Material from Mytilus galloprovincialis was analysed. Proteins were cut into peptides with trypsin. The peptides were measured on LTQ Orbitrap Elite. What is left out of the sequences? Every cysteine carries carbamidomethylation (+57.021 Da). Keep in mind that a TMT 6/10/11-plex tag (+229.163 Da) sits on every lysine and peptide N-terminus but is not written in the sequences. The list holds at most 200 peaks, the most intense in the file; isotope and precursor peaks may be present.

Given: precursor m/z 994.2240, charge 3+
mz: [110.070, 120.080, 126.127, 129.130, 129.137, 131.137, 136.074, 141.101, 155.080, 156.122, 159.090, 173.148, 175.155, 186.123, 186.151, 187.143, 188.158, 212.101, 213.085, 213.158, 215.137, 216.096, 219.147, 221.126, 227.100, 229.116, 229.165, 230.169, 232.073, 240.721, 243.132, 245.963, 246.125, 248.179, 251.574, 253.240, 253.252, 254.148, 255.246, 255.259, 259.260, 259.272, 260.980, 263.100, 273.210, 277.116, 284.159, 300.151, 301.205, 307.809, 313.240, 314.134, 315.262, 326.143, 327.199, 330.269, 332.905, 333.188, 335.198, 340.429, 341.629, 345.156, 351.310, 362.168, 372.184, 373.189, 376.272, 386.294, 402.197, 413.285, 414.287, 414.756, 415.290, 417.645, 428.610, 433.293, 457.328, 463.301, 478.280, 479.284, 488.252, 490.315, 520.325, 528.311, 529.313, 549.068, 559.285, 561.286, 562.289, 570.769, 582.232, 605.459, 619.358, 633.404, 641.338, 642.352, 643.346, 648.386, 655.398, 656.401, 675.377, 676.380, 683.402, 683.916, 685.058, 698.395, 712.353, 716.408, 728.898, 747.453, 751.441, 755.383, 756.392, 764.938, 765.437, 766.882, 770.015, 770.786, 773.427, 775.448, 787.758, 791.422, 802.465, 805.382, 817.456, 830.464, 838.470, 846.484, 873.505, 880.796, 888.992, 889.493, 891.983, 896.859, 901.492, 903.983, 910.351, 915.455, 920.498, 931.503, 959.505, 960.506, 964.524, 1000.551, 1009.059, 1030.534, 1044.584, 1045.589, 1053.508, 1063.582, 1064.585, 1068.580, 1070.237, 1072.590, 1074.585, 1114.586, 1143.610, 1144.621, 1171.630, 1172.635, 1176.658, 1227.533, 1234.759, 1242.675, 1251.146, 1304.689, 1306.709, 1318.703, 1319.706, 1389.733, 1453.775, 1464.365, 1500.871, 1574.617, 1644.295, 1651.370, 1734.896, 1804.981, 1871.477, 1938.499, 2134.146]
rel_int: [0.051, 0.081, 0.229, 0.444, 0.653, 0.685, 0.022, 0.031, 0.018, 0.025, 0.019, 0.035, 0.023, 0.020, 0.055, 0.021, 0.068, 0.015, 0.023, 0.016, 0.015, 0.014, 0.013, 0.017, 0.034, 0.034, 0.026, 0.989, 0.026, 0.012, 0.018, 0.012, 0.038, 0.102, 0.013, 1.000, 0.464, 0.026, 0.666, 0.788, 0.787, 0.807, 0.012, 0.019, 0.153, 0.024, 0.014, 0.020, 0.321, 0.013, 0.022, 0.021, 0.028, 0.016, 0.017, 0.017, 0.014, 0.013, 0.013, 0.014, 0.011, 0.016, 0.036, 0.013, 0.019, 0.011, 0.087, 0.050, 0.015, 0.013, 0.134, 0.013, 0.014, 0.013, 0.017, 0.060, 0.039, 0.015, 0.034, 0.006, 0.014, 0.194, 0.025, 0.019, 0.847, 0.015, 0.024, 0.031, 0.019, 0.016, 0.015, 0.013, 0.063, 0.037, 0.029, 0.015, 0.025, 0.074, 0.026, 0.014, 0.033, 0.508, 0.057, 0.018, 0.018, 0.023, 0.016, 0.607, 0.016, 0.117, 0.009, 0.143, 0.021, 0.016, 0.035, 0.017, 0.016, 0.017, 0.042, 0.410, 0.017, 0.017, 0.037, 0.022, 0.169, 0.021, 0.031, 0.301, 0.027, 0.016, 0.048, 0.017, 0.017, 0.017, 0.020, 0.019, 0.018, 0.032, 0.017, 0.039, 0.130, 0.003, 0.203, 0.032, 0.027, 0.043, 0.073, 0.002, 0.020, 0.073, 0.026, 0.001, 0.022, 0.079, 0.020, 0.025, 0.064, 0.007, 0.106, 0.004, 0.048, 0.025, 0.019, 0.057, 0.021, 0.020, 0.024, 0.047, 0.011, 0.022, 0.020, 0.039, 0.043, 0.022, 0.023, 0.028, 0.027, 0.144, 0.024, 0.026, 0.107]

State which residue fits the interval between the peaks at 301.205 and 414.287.
A gap of 113.082 fits leucine or isoleucine (L/I), residue mass 113.084.

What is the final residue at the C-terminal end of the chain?
Lysine (K)

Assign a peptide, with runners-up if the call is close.
1. ALDFVAPGNGKFELVFTPEGGK: 99%

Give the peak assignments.
230.169 intact tag, 529.313 b3, 131.137 tag reporter, 129.137 tag reporter, 716.408 y5, 676.380 b4, 129.130 tag reporter, 775.448 b5, 301.205 b1, 846.484 b6, 126.127 tag reporter, 964.524 y7, 490.315 y3, 817.456 y6, 273.210 a1, 1804.981 b13, 414.287 b2, 747.453 a5, 1171.630 b10, 376.272 y1, 120.080 imm(F), 648.386 a4, 1063.582 y8, 619.358 y4, 433.293 y2, 683.402 internal PGNGK, 386.294 a2, 1000.551 b8, 838.470 b12(2+), 1064.585 y8 iso1, 698.395 y5-H2O, 830.464 internal PGNGKF, 326.143 internal PGNG, 764.938 b11(2+), 415.290 b2 iso1, 362.168 internal DFV, 1172.635 b10 iso1